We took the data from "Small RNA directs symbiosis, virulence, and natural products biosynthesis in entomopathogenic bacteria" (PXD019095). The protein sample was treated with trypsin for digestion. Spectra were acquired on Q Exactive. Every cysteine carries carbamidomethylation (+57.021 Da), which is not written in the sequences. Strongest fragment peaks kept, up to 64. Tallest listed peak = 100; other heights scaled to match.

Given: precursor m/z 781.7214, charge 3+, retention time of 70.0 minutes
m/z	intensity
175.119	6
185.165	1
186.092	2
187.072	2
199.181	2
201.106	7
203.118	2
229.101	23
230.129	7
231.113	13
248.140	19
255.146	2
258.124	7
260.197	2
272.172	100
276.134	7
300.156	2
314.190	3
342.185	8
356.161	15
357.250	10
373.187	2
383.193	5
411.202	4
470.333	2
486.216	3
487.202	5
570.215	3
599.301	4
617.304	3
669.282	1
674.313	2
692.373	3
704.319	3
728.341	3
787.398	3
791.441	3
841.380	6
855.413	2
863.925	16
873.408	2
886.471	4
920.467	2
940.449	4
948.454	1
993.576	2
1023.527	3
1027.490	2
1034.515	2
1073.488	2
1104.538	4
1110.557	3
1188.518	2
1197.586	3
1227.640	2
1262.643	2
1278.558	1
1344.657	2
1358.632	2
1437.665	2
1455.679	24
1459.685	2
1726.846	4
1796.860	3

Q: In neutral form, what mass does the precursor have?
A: 2342.142 Da, i.e. (m/z − 1.00728) × 3.

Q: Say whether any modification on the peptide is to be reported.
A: Modifications to report: none.

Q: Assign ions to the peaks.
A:
y1 175.119
y2 272.172
y6 704.319
y7 841.380
y8 940.449
y10 1110.557
y11 1197.586
y11^2 599.301
y12 1344.657
y13 1459.685
y17^2 920.467
y19^2 1034.515
b2 276.134
b3 373.187
b16 1726.846
y2-17 255.146
b2-18 258.124
b3-17 356.161
b4-18 486.216
b4-17 487.202
b16-17^2 855.413
b19-18^2 1027.490
a2 248.140
internal PM-28 201.106
internal PM 229.101
internal PMI 342.185
internal PGID 383.193

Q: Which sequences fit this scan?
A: QFPMIPGIDFSGIVHSTEDPR [almost certain, 99%]

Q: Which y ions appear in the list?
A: y1, y2, y6, y7, y8, y10, y11, y12, y13, y17 and y19.